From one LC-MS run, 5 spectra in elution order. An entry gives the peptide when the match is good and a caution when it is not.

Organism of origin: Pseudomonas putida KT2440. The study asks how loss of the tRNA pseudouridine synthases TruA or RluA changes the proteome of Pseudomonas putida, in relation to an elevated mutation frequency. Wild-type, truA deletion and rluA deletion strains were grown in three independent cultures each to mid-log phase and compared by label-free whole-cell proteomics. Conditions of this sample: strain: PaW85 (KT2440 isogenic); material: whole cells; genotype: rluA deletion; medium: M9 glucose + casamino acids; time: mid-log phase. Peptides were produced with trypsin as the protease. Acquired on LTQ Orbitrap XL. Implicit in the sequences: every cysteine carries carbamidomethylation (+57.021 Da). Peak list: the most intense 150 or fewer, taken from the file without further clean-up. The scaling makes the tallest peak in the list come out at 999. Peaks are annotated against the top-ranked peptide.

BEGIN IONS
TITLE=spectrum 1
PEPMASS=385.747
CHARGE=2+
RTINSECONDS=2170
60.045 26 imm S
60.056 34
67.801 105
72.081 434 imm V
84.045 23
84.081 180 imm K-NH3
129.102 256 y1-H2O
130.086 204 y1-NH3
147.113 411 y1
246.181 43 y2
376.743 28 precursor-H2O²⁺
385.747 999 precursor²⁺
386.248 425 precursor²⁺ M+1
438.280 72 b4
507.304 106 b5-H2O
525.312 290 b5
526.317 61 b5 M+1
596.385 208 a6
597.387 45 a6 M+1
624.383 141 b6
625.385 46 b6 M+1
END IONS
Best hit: RAPLSVK (favoured)
Precursor neutral mass: 769.479 Da

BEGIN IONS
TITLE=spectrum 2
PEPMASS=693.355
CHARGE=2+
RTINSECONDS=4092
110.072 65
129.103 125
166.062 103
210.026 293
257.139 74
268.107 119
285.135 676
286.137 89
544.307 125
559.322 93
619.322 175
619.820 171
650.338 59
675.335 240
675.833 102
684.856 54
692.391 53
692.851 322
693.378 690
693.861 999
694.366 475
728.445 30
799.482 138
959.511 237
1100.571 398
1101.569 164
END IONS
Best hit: not identified
Precursor neutral mass: 1384.695 Da

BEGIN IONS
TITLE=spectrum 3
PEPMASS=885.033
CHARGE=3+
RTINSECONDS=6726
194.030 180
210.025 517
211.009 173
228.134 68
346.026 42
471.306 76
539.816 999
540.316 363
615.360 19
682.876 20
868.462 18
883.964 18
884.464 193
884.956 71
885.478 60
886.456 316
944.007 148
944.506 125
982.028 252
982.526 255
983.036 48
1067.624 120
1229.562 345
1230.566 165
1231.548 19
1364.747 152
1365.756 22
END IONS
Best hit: no confident match
Precursor neutral mass: 2652.077 Da

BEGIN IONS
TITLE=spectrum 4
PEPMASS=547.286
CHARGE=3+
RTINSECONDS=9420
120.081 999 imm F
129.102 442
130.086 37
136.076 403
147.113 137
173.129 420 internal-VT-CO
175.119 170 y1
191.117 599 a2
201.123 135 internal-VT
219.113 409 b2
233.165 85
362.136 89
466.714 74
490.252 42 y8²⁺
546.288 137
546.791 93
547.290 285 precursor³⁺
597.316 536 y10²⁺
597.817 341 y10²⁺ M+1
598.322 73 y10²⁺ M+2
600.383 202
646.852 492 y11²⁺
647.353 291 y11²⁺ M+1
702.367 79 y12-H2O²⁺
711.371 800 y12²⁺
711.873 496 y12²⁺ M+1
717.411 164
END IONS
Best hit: AFEVTLSEGVRFER (probable)
Molecular formula: C73H114N20O23
Share of listed intensity explained: 77%
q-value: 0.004
Precursor neutral mass: 1638.836 Da

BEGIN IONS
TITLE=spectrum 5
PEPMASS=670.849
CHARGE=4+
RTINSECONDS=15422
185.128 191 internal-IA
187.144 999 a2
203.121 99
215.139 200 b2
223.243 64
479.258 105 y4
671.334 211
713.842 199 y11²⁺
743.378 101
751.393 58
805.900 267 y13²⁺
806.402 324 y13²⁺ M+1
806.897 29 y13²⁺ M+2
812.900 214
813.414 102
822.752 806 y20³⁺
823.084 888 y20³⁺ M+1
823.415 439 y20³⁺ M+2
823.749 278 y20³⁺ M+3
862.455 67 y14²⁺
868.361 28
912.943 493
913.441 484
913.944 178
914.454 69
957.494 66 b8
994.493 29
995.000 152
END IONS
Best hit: TLTDREQLIALFDLWDRDFGQK (uncertain)
Precursor neutral mass: 2679.367 Da